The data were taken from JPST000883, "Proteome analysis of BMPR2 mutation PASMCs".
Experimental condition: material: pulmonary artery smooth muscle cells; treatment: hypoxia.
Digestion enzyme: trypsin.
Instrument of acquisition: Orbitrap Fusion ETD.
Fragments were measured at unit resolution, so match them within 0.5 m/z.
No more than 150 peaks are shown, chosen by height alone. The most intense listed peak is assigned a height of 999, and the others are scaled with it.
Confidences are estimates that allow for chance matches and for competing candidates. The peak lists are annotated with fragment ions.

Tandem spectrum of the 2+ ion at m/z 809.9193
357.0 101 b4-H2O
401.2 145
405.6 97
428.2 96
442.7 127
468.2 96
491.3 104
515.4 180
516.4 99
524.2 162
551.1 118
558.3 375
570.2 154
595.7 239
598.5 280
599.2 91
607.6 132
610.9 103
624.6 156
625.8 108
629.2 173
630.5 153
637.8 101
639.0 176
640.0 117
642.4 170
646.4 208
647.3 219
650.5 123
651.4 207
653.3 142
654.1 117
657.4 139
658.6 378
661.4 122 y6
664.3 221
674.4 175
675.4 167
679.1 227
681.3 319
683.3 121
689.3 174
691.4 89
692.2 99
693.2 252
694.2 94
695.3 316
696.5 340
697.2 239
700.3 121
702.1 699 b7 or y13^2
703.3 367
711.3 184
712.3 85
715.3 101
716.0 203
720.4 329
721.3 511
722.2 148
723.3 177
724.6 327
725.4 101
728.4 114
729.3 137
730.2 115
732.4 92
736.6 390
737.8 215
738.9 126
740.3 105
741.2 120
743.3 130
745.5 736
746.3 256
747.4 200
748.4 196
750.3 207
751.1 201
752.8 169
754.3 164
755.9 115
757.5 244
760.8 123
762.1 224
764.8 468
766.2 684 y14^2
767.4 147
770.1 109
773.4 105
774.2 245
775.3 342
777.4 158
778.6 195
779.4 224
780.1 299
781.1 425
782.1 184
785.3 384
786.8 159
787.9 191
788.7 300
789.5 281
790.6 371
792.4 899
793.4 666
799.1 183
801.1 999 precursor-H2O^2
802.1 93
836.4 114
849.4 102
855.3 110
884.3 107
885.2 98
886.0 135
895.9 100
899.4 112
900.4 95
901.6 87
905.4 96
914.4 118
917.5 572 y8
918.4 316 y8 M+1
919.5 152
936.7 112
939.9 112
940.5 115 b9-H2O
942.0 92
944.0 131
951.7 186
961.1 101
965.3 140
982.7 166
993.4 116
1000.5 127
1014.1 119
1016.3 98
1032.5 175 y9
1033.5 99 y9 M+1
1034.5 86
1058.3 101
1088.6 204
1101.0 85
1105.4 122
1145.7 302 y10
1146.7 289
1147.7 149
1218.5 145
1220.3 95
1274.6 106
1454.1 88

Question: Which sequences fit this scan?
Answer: SETGVLDKKEGEQAK
Confidence in the match: good

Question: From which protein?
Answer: Volume-regulated anion channel subunit LRRC8A (Lrrc8a, Q80WG5), residues 227 to 241.

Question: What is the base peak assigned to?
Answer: m/z 801.1 = precursor-H2O^2; the whole peptide after loss of water.

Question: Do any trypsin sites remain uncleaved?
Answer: The missed-cleavage count is 2, with no cut after K8 and K9.